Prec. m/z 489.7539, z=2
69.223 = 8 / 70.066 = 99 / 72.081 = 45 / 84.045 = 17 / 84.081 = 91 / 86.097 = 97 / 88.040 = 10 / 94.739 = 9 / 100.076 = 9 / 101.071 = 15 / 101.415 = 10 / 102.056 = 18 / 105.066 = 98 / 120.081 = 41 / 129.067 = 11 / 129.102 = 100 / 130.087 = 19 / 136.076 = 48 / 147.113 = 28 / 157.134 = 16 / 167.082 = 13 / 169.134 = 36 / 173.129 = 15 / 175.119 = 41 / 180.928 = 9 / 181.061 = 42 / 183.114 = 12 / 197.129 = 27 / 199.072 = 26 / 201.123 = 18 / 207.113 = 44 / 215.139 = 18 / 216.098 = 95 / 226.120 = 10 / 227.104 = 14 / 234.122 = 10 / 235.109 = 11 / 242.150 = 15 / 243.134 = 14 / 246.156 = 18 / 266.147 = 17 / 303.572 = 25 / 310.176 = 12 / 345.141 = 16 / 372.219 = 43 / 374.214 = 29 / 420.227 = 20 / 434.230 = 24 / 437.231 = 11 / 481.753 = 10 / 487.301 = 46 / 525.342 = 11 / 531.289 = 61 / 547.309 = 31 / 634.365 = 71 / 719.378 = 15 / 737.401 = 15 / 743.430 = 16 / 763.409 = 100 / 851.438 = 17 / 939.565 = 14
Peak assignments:
mz,ion
175.119,y1
246.156,y2
374.214,y3
487.301,y4
634.365,y5
763.409,y6
216.098,b2
345.141,b3
437.231,y7-H2O²⁺
199.072,b2-NH3
84.045,imm. E-H2O
86.097,imm. L/I
101.071,imm. Q
102.056,imm. E
120.081,imm. F
Match: SQEFLQAR, probability 99%
Mods: none
Precursor mass error: +0.2 ppm
From protein: Nestin (NES, A0AAA9SDR8)
Residues: 374-381
Precursor neutral mass: 977.493 Da
Stretches of unproven order: S1-Q2

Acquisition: Sample from Bos taurus. Recorded for this sample: strain: German Holstein; material: kidney cortex and medulla; medium: total mixed ration, 15% crude protein. The peptides come from proteins digested with trypsin. Instrument | Q Exactive HF.